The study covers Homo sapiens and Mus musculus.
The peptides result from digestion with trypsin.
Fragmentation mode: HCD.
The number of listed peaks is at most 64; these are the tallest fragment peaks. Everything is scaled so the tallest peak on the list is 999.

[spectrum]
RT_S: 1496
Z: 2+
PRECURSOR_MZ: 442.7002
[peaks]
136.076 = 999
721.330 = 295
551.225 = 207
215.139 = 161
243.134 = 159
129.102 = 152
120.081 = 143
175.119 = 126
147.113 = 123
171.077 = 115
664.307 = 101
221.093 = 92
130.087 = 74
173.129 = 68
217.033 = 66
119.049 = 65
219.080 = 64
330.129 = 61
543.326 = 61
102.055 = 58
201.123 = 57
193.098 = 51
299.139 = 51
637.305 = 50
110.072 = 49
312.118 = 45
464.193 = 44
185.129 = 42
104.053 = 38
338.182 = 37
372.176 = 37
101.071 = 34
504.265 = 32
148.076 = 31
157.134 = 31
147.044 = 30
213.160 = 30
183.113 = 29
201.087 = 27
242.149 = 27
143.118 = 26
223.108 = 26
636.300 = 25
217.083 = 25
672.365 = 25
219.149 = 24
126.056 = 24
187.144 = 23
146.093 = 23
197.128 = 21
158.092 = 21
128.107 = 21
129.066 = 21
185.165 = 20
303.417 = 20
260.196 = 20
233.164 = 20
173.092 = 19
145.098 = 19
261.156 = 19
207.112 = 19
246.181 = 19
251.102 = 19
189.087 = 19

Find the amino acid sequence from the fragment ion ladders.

A neutral mass of 883.386 Da follows from the precursor at m/z 442.7002 with charge 2+.

y series from the C-terminal end, starting value H2O + H+ (19.018):
y1 175.119: +156.101 = R
y3 464.193: +289.074 = perhaps C(+57.02) + E (order unknown)
y4 551.225: +87.032 = S
y5 664.307: +113.082 = L/I
y6 721.330: +57.023 = G
Whole peptide (MH+) minus the last y ion: 163.06 = Y

Reading, N- to C-terminus: YGLS[gap 289.074]R (unresolved stretches are given as masses). Read L as L or I.

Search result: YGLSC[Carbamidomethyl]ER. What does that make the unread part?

289.074 Da is C[Carbamidomethyl]E, whose residues add up to 289.073.
The whole peptide comes to 883.386 Da, against 883.386 measured.

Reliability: 99%
Ions assigned: {"102.055": "Imm-E", "136.076": "Imm-Y", "158.092": "y1-NH3", "173.129": "internal-LS-CO", "175.119": "y1", "183.113": "internal-LS-H2O", "193.098": "a2", "201.123": "internal-LS", "221.093": "b2", "464.193": "y3", "551.225": "y4", "664.307": "y5", "721.330": "y6"}